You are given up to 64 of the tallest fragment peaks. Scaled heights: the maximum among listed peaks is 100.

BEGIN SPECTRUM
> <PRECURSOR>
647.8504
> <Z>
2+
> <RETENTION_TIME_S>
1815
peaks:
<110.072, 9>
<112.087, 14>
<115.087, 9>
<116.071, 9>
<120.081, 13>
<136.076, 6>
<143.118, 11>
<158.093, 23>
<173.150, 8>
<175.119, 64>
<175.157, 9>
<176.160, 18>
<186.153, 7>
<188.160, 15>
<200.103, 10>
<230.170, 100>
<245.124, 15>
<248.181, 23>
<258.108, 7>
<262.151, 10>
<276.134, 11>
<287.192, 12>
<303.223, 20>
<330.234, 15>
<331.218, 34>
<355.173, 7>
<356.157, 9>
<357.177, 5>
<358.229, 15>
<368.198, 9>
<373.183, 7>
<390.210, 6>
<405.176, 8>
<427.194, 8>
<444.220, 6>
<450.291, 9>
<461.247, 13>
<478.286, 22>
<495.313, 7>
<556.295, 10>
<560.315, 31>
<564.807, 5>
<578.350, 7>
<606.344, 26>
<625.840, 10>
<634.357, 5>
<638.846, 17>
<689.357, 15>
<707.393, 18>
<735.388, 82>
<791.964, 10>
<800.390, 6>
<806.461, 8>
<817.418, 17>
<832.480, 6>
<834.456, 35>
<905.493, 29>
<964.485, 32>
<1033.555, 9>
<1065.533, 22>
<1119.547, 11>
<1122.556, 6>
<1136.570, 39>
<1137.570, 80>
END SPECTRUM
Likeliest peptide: (+229.16)-TFQEVAQSR
Estimated probability: 99%
Alternative assignments: -
Modified residues: a TMT 6/10/11-plex tag on the N-terminus
Molecular formula: C53[13C]4H92N15[15N]O18
Precursor error: -1.4 ppm
Explained intensity: 64%
Bond coverage: 8 of 8
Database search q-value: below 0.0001
Protein: Small ribosomal subunit protein uS5 (rpsE, Q31L23)
Position in protein: 164-172
Fragment assignments:
- 230.170: tag ion
- 735.388: b4
- 175.119: y1
- 834.456: b5
- 331.218: b1
- 964.485: y8
- 560.315: y5
- 905.493: b6
- 606.344: b3
- 158.093: y1-NH3
- 478.286: b2
- 303.223: a1
- 707.393: a4
- 817.418: y7
- 638.846: p-H2O 2+
- 245.124: y2-NH3
- 689.357: y6
- 112.087: immonium R-NH3
- 120.081: immonium F
- 461.247: y4
- 276.134: int FQ
- 200.103: int AQ
- 262.151: y2
- 1033.555: b7
- 450.291: a2
- 405.176: int FQE
- 806.461: a5
- 578.350: a3
- 373.183: y3-NH3
- 258.108: int QE
- 444.220: y4-NH3
- 800.390: y7-NH3
- 390.210: y3
- 357.177: int QEV

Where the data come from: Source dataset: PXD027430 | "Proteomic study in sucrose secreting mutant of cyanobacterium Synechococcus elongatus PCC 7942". This one is from Synechococcus elongatus PCC 7942 = FACHB-805. Experimental condition: strain: PCC 7942. The sample was digested using trypsin. Note that the instrument was Q Exactive HF.